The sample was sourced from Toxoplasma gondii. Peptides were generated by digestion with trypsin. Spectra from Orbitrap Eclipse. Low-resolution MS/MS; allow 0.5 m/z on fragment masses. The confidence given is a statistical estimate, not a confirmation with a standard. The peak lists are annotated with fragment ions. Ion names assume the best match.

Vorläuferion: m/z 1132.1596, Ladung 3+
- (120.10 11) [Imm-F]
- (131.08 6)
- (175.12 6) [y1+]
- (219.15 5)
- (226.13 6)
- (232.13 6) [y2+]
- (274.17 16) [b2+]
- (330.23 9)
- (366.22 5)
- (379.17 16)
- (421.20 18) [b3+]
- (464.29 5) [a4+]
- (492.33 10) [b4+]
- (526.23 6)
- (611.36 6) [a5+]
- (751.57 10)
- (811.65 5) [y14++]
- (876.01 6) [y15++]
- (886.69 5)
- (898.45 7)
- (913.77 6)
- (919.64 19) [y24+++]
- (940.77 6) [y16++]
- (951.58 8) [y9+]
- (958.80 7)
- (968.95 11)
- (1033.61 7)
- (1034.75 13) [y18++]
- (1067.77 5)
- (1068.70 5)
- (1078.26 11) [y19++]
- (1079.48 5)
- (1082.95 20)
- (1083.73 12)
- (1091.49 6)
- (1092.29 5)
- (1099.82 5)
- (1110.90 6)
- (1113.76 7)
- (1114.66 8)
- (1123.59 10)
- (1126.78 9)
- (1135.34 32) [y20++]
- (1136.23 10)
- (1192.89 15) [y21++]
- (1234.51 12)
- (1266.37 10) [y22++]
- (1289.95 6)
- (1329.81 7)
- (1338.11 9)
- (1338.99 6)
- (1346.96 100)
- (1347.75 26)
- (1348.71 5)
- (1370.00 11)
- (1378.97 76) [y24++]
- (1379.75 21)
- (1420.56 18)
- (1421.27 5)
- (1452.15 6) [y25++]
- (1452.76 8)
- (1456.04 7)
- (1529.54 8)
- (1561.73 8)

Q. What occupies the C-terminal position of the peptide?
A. Arginine (R)

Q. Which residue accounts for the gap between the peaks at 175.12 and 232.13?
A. The observed gap, 57.01, agrees with the residue mass of glycine (G), 57.02.

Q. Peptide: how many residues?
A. The peptide has 29 residues.

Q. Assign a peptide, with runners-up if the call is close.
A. {"LC(+57.02)FAFPQM(+15.99)DNSSTEEEEQRQPSGYVSEGR": 0.99}

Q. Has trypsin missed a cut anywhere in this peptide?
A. 1, after R19.